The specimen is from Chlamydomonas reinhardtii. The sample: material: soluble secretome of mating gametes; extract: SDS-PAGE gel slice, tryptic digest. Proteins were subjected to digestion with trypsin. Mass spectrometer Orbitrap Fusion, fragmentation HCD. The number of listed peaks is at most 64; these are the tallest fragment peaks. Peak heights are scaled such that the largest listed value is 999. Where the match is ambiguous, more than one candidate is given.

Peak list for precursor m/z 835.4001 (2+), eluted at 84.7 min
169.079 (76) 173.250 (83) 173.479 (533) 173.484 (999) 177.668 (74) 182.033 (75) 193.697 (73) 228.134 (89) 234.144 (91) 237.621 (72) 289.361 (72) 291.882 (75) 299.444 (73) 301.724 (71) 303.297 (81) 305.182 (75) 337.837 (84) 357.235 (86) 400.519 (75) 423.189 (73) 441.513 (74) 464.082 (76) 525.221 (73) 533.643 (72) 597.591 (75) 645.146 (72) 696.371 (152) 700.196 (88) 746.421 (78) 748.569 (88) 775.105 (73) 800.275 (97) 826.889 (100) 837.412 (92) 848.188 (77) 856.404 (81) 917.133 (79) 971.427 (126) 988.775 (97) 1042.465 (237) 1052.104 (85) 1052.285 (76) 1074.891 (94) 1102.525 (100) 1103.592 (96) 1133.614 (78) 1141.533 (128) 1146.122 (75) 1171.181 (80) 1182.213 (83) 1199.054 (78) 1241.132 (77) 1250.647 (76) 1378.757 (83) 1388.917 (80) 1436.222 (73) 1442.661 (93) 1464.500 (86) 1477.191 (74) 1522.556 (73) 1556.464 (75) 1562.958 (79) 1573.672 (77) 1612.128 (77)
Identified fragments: {"b(2)": 228.134, "y(2)": 234.144, "y(3)": 305.182, "y(6)": 696.371, "precursor-17^2+": 826.889, "y(7)": 856.404, "y(8)": 971.427, "y(9)": 1042.465, "y(10)": 1141.533, "y(13)": 1442.661}
Call: VQSDVVADC(cam)PFFASK
Confidence: 99%
Mods: carbamidomethylation on C9
Formula: C74H112N18O24S
Calculated monoisotopic mass: 1668.7818 Da
Precursor mass error: +2.3 ppm
Intensity explained: 17%
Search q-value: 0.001